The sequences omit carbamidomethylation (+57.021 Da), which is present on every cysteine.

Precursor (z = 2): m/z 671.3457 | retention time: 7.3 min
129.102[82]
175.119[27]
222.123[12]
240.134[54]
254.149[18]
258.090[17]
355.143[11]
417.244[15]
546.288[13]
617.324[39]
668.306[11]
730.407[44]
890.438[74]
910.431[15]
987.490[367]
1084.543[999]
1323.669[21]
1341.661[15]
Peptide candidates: {"EKPPCLAELER": "firm, 99%"}
Molecular formula: C57H96N16O19S | Calculated mass: 1340.6758 Da | Precursor error: +0.8 ppm | Matched intensity: 91% | Bond coverage: 8 of 10 | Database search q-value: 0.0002
Peak identities:
m/z 175.12: y1
m/z 240.13: b2-18
m/z 258.09: int(PC)
m/z 355.14: int(PPC)
m/z 417.24: y3
m/z 546.29: y4
m/z 617.32: y5
m/z 668.31: int(PPCLAE)
m/z 730.41: y6
m/z 890.44: y7
m/z 987.49: y8
m/z 1084.54: y9

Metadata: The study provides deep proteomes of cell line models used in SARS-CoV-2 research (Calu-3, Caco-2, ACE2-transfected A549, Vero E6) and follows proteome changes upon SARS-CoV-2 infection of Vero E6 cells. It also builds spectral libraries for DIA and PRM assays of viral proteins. Sample conditions: material: cells. Proteins were subjected to digestion with trypsin. Run on Orbitrap Fusion Lumos.